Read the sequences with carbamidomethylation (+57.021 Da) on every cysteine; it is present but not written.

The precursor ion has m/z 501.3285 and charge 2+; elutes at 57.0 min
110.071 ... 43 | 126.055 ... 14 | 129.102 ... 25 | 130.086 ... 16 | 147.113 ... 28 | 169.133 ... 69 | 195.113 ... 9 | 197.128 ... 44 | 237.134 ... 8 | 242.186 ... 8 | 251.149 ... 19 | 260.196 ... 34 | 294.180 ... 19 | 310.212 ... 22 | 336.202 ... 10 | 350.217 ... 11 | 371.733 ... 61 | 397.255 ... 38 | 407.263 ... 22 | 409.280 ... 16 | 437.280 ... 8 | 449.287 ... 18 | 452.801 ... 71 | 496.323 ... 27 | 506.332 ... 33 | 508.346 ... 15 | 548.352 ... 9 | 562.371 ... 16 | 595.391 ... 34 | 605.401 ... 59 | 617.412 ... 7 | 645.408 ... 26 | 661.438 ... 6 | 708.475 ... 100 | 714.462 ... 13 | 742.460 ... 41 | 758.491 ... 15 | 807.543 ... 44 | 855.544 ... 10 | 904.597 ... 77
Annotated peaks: [(147.11, "y1 +K"), (260.20, "y2 +L"), (397.26, "y3 +H"), (496.32, "y4 +V"), (595.39, "y5 +V"), (708.48, "y6 +L"), (807.54, "y7 +V"), (904.60, "y8 +P"), (452.80, "y8^2"), (195.11, "b2 +PP"), (294.18, "b3 +V"), (407.26, "b4 +L"), (506.33, "b5 +V"), (605.40, "b6 +V"), (742.46, "b7 +H"), (371.73, "b7^2"), (855.54, "b8 +L"), (129.10, "y1-H2O"), (130.09, "y1-NH3"), (242.19, "y2-H2O"), (714.46, "a7"), (169.13, "int(PV-CO)"), (197.13, "int(PV)"), (237.13, "int(VH)"), (251.15, "int(HL)"), (310.21, "int(PVL)"), (336.20, "int(VVH)"), (350.22, "int(VHL)"), (409.28, "int(PVLV)"), (449.29, "int(LVVH)"), (508.35, "int(PVLVV)"), (645.41, "int(PVLVVH)"), (110.07, "immonium H")]
Candidate: PPVLVVHLK
Probability: 0.99
Other contenders: -
Calculated monoisotopic mass: 1000.6433 Da | Precursor error: -0.9 ppm | Intensity explained: 94% | Bond coverage: 8 of 8 | Taxon: Homo sapiens | Precursor neutral mass: 1000.642 Da | Order not shown by the fragments: none

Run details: The sample under study is from Homo sapiens. Fragmentation type: HCD.